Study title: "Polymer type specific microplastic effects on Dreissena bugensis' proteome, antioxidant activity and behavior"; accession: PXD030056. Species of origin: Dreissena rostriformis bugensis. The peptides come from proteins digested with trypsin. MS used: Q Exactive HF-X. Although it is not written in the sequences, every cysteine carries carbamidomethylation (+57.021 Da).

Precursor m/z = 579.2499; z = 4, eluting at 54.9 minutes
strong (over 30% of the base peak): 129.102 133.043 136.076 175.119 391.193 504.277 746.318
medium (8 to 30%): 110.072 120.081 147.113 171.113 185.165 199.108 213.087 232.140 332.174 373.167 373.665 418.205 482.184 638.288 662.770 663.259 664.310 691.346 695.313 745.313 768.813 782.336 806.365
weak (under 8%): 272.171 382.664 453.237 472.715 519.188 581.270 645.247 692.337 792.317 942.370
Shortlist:
1. FRCNLN(+0.98)CKDDPDNCISER, 75%
2. FRCN(+0.98)LNCKDDPDNCISER, 10%
3. another sequence or form, 15%
The doubt is over which residue is modified.
Source protein: Alpha-galactosidase (DPMN_107322, A0A9D4K6V2); Protein positions: 47-64
Identified fragments (top candidate):
120.081	imm. F
133.043	imm. C(cam)
175.119	y1
391.193	y3
504.277	y4
519.188	int(N(+0.98)CKD)
662.770	b10++
664.310	y5
768.813	b12++
806.365	b6